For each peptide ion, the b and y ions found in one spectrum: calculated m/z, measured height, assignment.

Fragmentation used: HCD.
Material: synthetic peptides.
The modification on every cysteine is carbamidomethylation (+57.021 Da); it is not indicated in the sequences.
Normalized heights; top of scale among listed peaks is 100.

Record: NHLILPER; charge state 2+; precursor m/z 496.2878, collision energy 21
mz 740.466 abund 100 = y6
mz 252.109 abund 88 = b2
mz 627.382 abund 75 = y5
mz 365.193 abund 50 = b3
mz 514.298 abund 38 = y4
mz 439.266 abund 25 = y7^2+
mz 478.277 abund 25 = b4
mz 401.214 abund 12 = y3

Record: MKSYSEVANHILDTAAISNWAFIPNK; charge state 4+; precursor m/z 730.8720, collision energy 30
mz 358.208 abund 100 = y3
mz 866.422 abund 53 = b16^2+
mz 689.398 abund 34 = y6
mz 618.361 abund 22 = y5
mz 830.904 abund 22 = b15^2+
mz 922.964 abund 15 = b17^2+
mz 471.293 abund 14 = y4
mz 875.477 abund 14 = y7
mz 795.385 abund 11 = b14^2+
mz 261.156 abund 10 = y2
mz 1076.552 abund 9 = y9
mz 966.480 abund 8 = b18^2+
mz 989.520 abund 8 = y8
mz 1023.502 abund 8 = b19^2+
mz 147.113 abund 7 = y1
mz 260.143 abund 7 = b2
mz 687.348 abund 6 = b12^2+
mz 817.398 abund 6 = b22^3+
mz 925.458 abund 6 = b25^3+
mz 574.264 abund 5 = b10^2+
mz 630.806 abund 4 = b11^2+
mz 896.418 abund 4 = b8
mz 744.697 abund 3 = b20^3+
mz 1260.604 abund 3 = b11
mz 347.175 abund 2 = b3
mz 768.376 abund 2 = b21^3+
mz 774.396 abund 2 = y14^2+
mz 1152.060 abund 2 = b21^2+
mz 438.242 abund 1 = y7^2+
mz 732.392 abund 1 = y20^3+

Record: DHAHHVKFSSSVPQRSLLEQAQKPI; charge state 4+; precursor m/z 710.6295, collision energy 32
mz 229.155 abund 100 = y2
mz 253.093 abund 25 = b2
mz 666.826 abund 13 = b12^2+
mz 598.248 abund 12 = b5
mz 324.130 abund 11 = b3
mz 697.316 abund 11 = b6
mz 357.250 abund 10 = y3
mz 754.433 abund 9 = y13^2+
mz 461.189 abund 8 = b4
mz 413.209 abund 7 = b7^2+
mz 719.371 abund 7 = b19^3+
mz 486.744 abund 6 = b8^2+
mz 638.662 abund 6 = b17^3+
mz 1078.553 abund 6 = b19^2+
mz 299.628 abund 5 = b5^2+
mz 762.058 abund 5 = b20^3+
mz 530.260 abund 4 = b9^2+
mz 617.292 abund 4 = b11^2+
mz 1008.050 abund 4 = y18^2+
mz 676.357 abund 3 = b18^3+
mz 934.515 abund 3 = y17^2+
mz 1178.101 abund 3 = b21^2+
mz 1242.130 abund 3 = b22^2+
mz 349.162 abund 2 = b6^2+
mz 600.968 abund 2 = b16^3+
mz 715.067 abund 2 = y19^3+
mz 785.737 abund 2 = b21^3+
mz 847.483 abund 2 = y15^2+
mz 863.142 abund 2 = y23^3+
mz 890.999 abund 2 = y16^2+
mz 957.490 abund 2 = b17^2+
mz 1014.032 abund 2 = b18^2+
mz 1142.583 abund 2 = b20^2+
mz 132.102 abund 1 = y1
mz 503.291 abund 1 = y13^3+
mz 573.776 abund 1 = b10^2+
mz 813.446 abund 1 = y7
mz 828.423 abund 1 = b22^3+
mz 839.463 abund 1 = y22^3+
mz 926.531 abund 1 = y8

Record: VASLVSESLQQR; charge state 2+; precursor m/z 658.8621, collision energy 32
mz 847.427 abund 100 = y7
mz 946.495 abund 50 = y8
mz 631.352 abund 21 = y5
mz 258.145 abund 19 = b3
mz 1146.611 abund 17 = y10
mz 760.395 abund 16 = y6
mz 171.113 abund 14 = b2
mz 371.229 abund 13 = b4
mz 1059.579 abund 8 = y9
mz 431.236 abund 6 = y3
mz 544.320 abund 5 = y4
mz 175.119 abund 4 = y1
mz 303.178 abund 4 = y2
mz 1217.648 abund 4 = y11
mz 470.297 abund 2 = b5

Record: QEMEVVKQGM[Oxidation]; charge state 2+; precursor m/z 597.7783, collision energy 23
mz 578.297 abund 100 = y5
mz 479.228 abund 90 = y4
mz 677.365 abund 58 = y6
mz 937.448 abund 52 = y8
mz 258.108 abund 35 = b2
mz 806.408 abund 35 = y7
mz 166.053 abund 32 = y1
mz 1029.503 abund 15 = b9
mz 223.075 abund 12 = y2
mz 351.133 abund 12 = y3
mz 469.228 abund 12 = y8^2+
mz 617.260 abund 12 = b5
mz 716.328 abund 12 = b6
mz 389.149 abund 10 = b3
mz 518.192 abund 10 = b4
mz 515.255 abund 5 = b9^2+
mz 972.482 abund 5 = b8
mz 1066.491 abund 5 = y9
mz 844.423 abund 2 = b7

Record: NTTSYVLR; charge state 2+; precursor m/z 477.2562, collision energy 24
mz 738.414 abund 100 = y6
mz 637.367 abund 60 = y5
mz 216.098 abund 46 = b2
mz 550.335 abund 21 = y4
mz 387.271 abund 13 = y3
mz 288.203 abund 8 = y2
mz 175.119 abund 6 = y1
mz 839.462 abund 5 = y7
mz 420.235 abund 4 = y7^2+
mz 317.146 abund 2 = b3
mz 369.711 abund 2 = y6^2+
mz 319.187 abund 1 = y5^2+

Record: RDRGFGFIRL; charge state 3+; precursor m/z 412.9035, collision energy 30
mz 418.712 abund 100 = b7^2+
mz 605.377 abund 86 = y5
mz 401.287 abund 66 = y3
mz 475.254 abund 65 = b8^2+
mz 132.102 abund 58 = y1
mz 214.622 abund 43 = b3^2+
mz 548.355 abund 43 = y4
mz 272.135 abund 32 = b2
mz 288.203 abund 30 = y2
mz 540.801 abund 29 = y9^2+
mz 483.288 abund 27 = y8^2+
mz 345.178 abund 16 = b6^2+
mz 809.467 abund 15 = y7
mz 243.133 abund 13 = b4^2+
mz 274.681 abund 13 = y4^2+
mz 752.445 abund 12 = y6
mz 316.667 abund 7 = b5^2+
mz 485.258 abund 5 = b4
mz 553.304 abund 5 = b9^2+
mz 836.416 abund 3 = b7

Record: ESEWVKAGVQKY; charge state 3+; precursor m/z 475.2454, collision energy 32
mz 665.362 abund 100 = y6
mz 397.232 abund 91 = y7^2+
mz 182.081 abund 78 = y1
mz 310.176 abund 73 = y2
mz 793.457 abund 72 = y7
mz 446.766 abund 67 = y8^2+
mz 594.325 abund 54 = y5
mz 539.806 abund 52 = y9^2+
mz 438.235 abund 29 = y3
mz 892.525 abund 26 = y8
mz 217.082 abund 18 = b2
mz 604.327 abund 15 = y10^2+
mz 537.303 abund 14 = y4
mz 647.843 abund 12 = y11^2+
mz 346.124 abund 6 = b3
mz 333.184 abund 5 = y6^2+

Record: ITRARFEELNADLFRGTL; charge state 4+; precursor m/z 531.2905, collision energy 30
mz 708.865 abund 100 = b12^2+
mz 615.833 abund 80 = b10^2+
mz 593.341 abund 69 = y5
mz 706.425 abund 32 = y6
mz 502.270 abund 31 = b8^2+
mz 558.812 abund 28 = b9^2+
mz 651.352 abund 28 = b11^2+
mz 132.102 abund 16 = y1
mz 446.272 abund 15 = y4
mz 664.353 abund 15 = b17^3+
mz 821.452 abund 13 = y7
mz 353.716 abund 5 = y6^2+
mz 765.407 abund 5 = b13^2+
mz 437.748 abund 4 = b7^2+
mz 611.664 abund 4 = b15^3+
mz 630.671 abund 3 = b16^3+
mz 892.489 abund 3 = y8
mz 215.139 abund 2 = b2
mz 297.174 abund 2 = y5^2+
mz 411.229 abund 2 = y7^2+
mz 434.570 abund 2 = b11^3+
mz 874.489 abund 1 = b7

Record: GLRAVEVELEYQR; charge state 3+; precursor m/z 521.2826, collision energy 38
mz 626.362 abund 100 = b6
mz 595.283 abund 59 = y4
mz 466.241 abund 55 = y3
mz 708.367 abund 51 = y5
mz 854.473 abund 40 = b8
mz 175.119 abund 26 = y1
mz 725.430 abund 25 = b7
mz 837.410 abund 19 = y6
mz 497.319 abund 14 = b5
mz 303.178 abund 12 = y2
mz 327.214 abund 8 = b3
mz 398.251 abund 5 = b4
mz 936.479 abund 4 = y7
mz 171.113 abund 2 = b2
mz 967.557 abund 2 = b9
mz 313.685 abund 1 = b6^2+

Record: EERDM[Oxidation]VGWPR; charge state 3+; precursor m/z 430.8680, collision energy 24
mz 515.273 abund 100 = y4
mz 272.172 abund 42 = y2
mz 458.251 abund 34 = y3
mz 614.341 abund 14 = y5
mz 677.256 abund 11 = b5
mz 175.119 abund 7 = y1
mz 516.756 abund 7 = y8^2+
mz 581.277 abund 5 = y9^2+
mz 339.132 abund 4 = b5^2+
mz 833.346 abund 3 = b7
mz 136.589 abund 2 = y2^2+
mz 258.140 abund 1 = y4^2+
mz 307.674 abund 1 = y5^2+
mz 776.324 abund 1 = b6

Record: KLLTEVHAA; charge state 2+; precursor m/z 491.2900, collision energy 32
mz 411.248 abund 100 = b7^2+
mz 298.151 abund 98 = y3
mz 740.394 abund 95 = y7
mz 684.429 abund 65 = b6
mz 627.310 abund 47 = y6
mz 853.478 abund 47 = y8
mz 446.766 abund 24 = b8^2+
mz 242.186 abund 22 = b2
mz 161.092 abund 18 = y2
mz 397.219 abund 16 = y4
mz 355.270 abund 15 = b3
mz 526.262 abund 13 = y5
mz 585.361 abund 11 = b5
mz 821.488 abund 11 = b7